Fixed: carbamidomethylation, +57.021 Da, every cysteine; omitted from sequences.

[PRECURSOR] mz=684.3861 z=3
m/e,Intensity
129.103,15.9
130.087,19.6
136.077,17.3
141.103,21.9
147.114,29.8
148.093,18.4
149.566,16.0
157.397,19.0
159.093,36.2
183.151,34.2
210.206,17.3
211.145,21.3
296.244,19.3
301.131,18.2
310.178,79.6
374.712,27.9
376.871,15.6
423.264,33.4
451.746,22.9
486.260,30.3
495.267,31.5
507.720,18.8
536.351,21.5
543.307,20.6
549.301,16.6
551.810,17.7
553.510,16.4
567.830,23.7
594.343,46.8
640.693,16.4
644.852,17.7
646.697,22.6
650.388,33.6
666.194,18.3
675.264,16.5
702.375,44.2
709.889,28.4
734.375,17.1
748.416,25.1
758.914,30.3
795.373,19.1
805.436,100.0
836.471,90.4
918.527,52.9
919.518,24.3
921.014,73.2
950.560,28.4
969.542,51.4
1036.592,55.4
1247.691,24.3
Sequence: LPAARPTPGGPSLWNLLYK
Confidence: 99%
Modifications: none; Formula: C97H151N25O24; Calculated monoisotopic mass: 2050.1364 Da; Precursor mass error: +0.0 ppm; Share of listed intensity explained: 52%; Cleavages seen: 12 of 18; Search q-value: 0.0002; Protein match: Oxysterol-binding protein (LOC113493943, A0A7E5VHI8); Residues: 1804-1822; Species: Trichoplusia ni; Order not shown by the fragments: A3-P8
Peak labels: 129.103 is y1-H2O | 130.087 is y1-NH3 | 136.077 is imm(Y) | 147.114 is y1 | 159.093 is imm(W) | 183.151 is a2 | 211.145 is b2 | 301.131 is int. WN | 310.178 is y2 | 423.264 is y3 | 536.351 is y4 | 551.810 is b12++ | 594.343 is int. PAARPT | 646.697 is y18+++ | 650.388 is y5 | 836.471 is y6 | 918.527 is b10 | 921.014 is y17++ | 969.542 is y18++ | 1036.592 is y8 | 1247.691 is y11

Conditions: The sample analysed here came from Trichoplusia ni. Sample details: strain: High Five cells; material: purified recombinant human UBR4/KCMF1/CALM1 complex with copurified insect proteins; extract: HisTrap affinity and size-exclusion purification. The digesting enzyme was trypsin. MS instrument: Orbitrap Exploris 480 | fragmentation: HCD.